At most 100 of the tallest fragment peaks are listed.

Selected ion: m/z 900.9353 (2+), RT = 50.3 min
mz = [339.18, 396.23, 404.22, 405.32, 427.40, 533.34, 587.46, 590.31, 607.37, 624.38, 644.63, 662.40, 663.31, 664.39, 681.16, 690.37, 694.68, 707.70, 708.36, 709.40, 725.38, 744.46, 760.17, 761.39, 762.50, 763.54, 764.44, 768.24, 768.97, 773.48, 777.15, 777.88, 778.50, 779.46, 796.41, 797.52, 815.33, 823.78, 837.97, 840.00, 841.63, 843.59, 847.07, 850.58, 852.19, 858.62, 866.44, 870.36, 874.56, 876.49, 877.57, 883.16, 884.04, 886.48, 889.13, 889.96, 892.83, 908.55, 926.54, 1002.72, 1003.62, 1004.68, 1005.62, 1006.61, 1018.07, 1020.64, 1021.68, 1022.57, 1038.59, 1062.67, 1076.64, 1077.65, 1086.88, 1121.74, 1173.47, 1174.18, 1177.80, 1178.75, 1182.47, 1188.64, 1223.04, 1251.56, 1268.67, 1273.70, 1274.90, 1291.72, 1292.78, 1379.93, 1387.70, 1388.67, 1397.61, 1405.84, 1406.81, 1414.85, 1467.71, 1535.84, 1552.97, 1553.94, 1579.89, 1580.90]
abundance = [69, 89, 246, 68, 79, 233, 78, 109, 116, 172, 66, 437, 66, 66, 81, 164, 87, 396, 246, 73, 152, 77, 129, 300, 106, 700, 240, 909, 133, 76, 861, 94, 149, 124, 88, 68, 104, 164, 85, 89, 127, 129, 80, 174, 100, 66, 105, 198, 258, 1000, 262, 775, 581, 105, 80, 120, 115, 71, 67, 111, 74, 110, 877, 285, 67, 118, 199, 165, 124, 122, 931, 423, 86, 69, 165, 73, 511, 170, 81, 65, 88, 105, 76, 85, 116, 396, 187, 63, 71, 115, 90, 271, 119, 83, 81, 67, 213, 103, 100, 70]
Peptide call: TFFNNTAELTEESLGK - very high
Chemical formula: C79H121N19O29; Matched intensity: 57%; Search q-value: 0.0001; Protein's organism: Trypanosoma brucei; Stretches of unproven order: S13-K16
Peaks accounted for:
y8 876.49
y10 1076.64
y9 1005.62
y14^2 777.15
y7 763.54
y11 1177.80
y6 662.40
y10+i 1077.65
y12 1291.72
y9+i 1006.61
y13 1405.84
y8+i 877.57
b6-17 708.36
y4 404.22
y7+i 764.44
y5 533.34
y14 1552.97
y12+i 1292.78
y15^2 850.58
b5 624.38
y11+i 1178.75
b6 725.38
b7-18 778.50
b9 1038.59
y13+i 1406.81
b9-18 1020.64
b5-17 607.37
y13-17 1388.67
b11-17 1251.56
y14+i 1553.94
b14-18 1579.89
b12 1397.61
b3 396.23
b7 796.41
y12-18 1273.70
b13-17 1467.71
b11 1268.67
b6-17+i 709.40
b8-17 908.55
y13-18 1387.70
b10-18 1121.74
y4+i 405.32
y14-17 1535.84
y6+i 663.31
y8-18 858.62

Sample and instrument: The analysed material came from Trypanosoma brucei brucei TREU927. Sample conditions: strain: TREU927; material: affinity-purified mitoribosomal small subunit assembly intermediate. Protein cleavage by trypsin. Acquisition was done on LTQ Orbitrap Elite. MS2 resolution: low (0.5 m/z tolerance).